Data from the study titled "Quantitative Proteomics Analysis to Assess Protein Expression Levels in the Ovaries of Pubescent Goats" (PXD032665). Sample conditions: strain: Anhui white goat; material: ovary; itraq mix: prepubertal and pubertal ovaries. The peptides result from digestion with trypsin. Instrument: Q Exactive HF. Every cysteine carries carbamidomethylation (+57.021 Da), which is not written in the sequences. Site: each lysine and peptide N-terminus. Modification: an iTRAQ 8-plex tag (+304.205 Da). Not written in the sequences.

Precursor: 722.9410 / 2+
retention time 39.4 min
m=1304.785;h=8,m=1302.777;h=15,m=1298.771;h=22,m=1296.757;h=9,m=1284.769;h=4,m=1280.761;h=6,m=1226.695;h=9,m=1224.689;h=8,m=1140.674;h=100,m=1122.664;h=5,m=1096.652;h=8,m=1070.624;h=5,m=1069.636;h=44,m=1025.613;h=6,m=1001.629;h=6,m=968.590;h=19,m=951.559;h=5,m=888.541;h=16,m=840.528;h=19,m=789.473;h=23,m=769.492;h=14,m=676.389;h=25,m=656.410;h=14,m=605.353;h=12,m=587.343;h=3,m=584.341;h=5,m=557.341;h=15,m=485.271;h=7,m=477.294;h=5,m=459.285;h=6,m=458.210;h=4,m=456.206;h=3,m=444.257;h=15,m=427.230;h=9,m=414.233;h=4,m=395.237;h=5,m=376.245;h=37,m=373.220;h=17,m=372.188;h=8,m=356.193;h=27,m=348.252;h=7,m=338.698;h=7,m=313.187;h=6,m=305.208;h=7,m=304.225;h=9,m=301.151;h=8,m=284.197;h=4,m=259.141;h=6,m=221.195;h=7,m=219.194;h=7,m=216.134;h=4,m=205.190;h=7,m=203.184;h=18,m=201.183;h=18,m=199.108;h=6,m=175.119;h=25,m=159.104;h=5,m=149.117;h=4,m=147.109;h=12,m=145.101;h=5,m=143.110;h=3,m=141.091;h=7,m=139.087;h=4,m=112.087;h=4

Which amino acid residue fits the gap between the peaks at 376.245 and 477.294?
The separation is 101.049, consistent with threonine (T) at residue mass 101.048.

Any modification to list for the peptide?
No.

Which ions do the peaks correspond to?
{"y1+": 175.119, "y3+": 373.220, "y4+": 444.257, "y5+": 557.341, "y6+": 656.410, "y7+": 769.492, "y8+": 840.528, "y9+": 968.590, "y10+": 1069.636, "b1+": 376.245, "b2+": 477.294, "b3+": 605.353, "b4+": 676.389, "b5+": 789.473, "b6+": 888.541, "b7+": 1001.629, "y2-NH3+": 259.141, "y3-NH3+": 356.193, "y4-NH3+": 427.230, "y9-NH3+": 951.559, "b2-H2O+": 459.285, "b3-H2O+": 587.343, "a1+": 348.252, "int PT": 199.108, "int ALV": 284.197, "int TQA": 301.151, "int QAL": 313.187, "int TQAL": 414.233, "Imm-R-NH3": 112.087}

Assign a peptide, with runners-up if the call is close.
ATQALVLAPTR
Chance of being right: 0.99
Other contenders: none in contention

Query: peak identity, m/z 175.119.
That's y1+ at m/z 175.119, in other words the last residue (R), charge 1+.

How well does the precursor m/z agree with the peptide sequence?
The theoretical m/z is 722.9431, which gives an error of -2.9 ppm.

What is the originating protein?
RNA helicase (EIF4A1, A0A452FLQ8), residues 100 to 110.